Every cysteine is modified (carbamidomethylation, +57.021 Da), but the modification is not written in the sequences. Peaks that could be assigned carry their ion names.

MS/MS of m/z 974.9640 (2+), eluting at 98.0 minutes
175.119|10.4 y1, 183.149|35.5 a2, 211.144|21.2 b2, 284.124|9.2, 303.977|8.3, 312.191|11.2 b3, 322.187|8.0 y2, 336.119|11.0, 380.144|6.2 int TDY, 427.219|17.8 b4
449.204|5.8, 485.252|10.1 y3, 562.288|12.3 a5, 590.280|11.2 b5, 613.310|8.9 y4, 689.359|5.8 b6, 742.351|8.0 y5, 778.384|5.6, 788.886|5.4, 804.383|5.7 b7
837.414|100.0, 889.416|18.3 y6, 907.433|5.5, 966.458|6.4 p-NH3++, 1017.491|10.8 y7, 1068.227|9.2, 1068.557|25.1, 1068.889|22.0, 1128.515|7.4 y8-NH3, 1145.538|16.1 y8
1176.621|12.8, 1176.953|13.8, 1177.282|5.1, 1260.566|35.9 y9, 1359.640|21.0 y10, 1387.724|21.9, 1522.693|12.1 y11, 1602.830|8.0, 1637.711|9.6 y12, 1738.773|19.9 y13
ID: PITDYVDQQFEQYFR
Posterior probability: 90%
Mods: none; Molecular formula: C90H125N21O28; Monoisotopic mass: 1947.9003 Da; Cleavages seen: 13 of 14; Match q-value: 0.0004; Stretches of unproven order: P1-I2

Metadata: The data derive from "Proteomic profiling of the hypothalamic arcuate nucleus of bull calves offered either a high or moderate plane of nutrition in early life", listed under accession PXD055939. Taxon: Bos taurus. Sample conditions: material: hypothalamic arcuate nucleus. The sample was digested using trypsin. Instrument: Q Exactive HF; fragmentation: HCD.